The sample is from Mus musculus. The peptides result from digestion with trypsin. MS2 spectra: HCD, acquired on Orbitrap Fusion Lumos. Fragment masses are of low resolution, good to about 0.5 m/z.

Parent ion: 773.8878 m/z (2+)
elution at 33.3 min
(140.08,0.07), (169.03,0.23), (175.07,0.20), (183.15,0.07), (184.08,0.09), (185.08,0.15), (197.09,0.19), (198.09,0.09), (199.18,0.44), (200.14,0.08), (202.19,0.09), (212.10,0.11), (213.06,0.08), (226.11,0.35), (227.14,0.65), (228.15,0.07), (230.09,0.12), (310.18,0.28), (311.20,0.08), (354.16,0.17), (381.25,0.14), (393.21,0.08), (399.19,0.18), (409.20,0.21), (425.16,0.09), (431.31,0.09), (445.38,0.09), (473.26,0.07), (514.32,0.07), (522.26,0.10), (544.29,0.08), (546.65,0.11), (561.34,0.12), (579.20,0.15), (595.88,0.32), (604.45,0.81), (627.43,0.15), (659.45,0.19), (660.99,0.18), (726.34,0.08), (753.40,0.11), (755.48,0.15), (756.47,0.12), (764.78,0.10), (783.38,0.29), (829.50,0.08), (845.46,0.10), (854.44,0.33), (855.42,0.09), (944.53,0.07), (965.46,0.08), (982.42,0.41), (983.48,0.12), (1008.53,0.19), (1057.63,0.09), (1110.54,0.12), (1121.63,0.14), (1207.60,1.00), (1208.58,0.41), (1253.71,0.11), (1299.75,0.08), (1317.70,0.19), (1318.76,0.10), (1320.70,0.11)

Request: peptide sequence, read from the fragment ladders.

Converting the precursor at m/z 773.8878 (2+) to neutral mass gives 1545.761 Da.

y ions: C-terminus first, starting mass water plus a proton (19.018):
y1 175.07: +156.05 = R
y3 393.21: +218.14 = a mass that would fit A + F, or A + M(+15.99), or C + D, or M + S
y4 522.26: +129.05 = E
y5 579.20: +56.94 = G
y6 726.34: +147.14 = F
y7 783.38: +57.04 = G
y8 854.44: +71.06 = A
y9 982.42: +127.98 = K/Q
y10 1110.54: +128.12 = K/Q
y11 1207.60: +97.06 = P
y12 1320.70: +113.10 = L/I
Gap from the last y ion to MH+: 226.07 = a mass that would fit E + P, or L/I + L/I

These singly charged ions give only part of the sequence: <226.07>LP(K/Q)(K/Q)AGFGE<218.14>R. Each L may be isoleucine.

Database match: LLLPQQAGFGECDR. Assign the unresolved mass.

226.07 = LL (calculated 226.168)
218.14 = CD (calculated 218.036)
Calculated mass 1545.761 Da; observed 1545.761 Da.

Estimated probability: 0.99
Interpreted peaks:
ion	m/z
y1+	175.07
a2+	199.18
b2+	227.14
y3+	393.21
a4+	409.20
y4+	522.26
y5+	579.20
y11++	604.45
y12++	660.99
y6+	726.34
y7+	783.38
y8+	854.44
y8+ isotope	855.42
y9-NH3+	965.46
y9+	982.42
y9+ isotope	983.48
b10-NH3+	1008.53
y10+	1110.54
y11+	1207.60
y11+ isotope	1208.58
y12+	1320.70